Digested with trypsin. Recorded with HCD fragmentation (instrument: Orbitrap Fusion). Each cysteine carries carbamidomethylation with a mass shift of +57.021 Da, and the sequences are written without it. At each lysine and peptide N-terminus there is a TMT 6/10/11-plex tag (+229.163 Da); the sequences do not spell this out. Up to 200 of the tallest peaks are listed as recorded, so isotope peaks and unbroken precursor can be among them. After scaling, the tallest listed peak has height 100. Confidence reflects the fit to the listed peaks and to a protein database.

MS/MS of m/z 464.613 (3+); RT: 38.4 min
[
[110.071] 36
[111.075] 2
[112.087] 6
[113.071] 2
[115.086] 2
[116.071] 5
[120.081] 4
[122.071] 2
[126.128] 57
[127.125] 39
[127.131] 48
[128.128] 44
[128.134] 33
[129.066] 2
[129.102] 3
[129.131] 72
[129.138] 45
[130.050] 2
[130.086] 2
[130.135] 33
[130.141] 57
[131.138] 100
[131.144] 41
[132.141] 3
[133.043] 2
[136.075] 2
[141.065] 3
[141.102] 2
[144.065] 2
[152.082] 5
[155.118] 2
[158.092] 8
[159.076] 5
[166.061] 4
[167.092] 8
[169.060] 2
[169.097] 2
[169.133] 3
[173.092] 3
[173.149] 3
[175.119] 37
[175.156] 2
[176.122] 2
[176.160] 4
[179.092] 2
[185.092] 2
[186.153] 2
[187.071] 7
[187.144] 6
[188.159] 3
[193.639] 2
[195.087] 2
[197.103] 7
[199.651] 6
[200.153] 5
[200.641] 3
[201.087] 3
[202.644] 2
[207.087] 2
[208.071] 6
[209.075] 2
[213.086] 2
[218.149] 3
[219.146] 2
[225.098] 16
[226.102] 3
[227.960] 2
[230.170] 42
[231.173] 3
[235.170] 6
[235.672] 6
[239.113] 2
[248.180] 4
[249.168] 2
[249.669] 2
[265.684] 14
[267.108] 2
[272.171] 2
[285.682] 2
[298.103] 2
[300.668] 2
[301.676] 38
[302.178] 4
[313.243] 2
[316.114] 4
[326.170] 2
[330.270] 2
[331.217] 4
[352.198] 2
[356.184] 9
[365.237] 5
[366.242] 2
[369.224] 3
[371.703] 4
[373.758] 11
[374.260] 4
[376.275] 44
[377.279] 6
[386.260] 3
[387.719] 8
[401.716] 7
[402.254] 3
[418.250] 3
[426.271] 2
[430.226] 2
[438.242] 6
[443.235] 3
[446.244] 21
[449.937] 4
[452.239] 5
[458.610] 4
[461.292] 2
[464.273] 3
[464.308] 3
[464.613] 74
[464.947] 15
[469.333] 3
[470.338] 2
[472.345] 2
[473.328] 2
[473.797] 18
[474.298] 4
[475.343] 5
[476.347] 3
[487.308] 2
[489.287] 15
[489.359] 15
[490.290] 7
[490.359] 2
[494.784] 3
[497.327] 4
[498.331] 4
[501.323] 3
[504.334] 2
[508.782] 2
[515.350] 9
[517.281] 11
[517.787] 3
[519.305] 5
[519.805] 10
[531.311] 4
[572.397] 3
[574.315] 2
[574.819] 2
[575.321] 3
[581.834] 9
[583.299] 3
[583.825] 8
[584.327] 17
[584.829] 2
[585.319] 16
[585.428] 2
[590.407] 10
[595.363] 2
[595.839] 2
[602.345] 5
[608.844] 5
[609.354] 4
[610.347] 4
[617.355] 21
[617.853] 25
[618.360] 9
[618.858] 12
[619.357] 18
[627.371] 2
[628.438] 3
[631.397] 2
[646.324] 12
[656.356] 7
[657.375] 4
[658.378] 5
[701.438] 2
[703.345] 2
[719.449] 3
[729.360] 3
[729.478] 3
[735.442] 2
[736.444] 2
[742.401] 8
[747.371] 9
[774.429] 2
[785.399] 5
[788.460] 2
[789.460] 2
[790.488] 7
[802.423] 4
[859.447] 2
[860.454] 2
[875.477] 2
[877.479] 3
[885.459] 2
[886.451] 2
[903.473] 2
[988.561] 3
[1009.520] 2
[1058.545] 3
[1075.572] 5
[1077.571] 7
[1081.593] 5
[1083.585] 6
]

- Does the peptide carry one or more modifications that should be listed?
  None.

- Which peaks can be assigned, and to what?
  imm(R-NH3) (112.087); reporter (126.128); reporter (127.125); reporter (127.131); reporter (128.128); reporter (128.134); reporter (129.131); reporter (129.138); reporter (130.135); reporter (130.141); reporter (131.138); reporter (131.144); reporter M+1 (132.141); y1-NH3 (158.092); y1 (175.119); y1 M+1 (176.122); cleaved tag (230.170); cleaved tag M+1 (231.173); int(DAE-H2O) (298.103); int(DAE) (316.114); b1 (331.217); y4²⁺ (373.758); y4²⁺ M+1 (374.260); a2 (418.250); b2 (446.244); prec-H2O³⁺ (458.610); prec³⁺ (464.613); prec³⁺ M+1 (464.947); y6²⁺ (473.797); y6²⁺ M+1 (474.298); a3 (489.287); a3 M+1 (490.290); y2-NH3 (515.350); b3 (517.281); y7²⁺ (531.311); int(TLK) (572.397); y3-NH3 (628.438); b4 (646.324); int(ETLK) (701.438); b5-H2O (729.360); y4-NH3 (729.478); b5 (747.371); b6 (860.454)

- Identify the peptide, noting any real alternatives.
  TDAETLKR, secure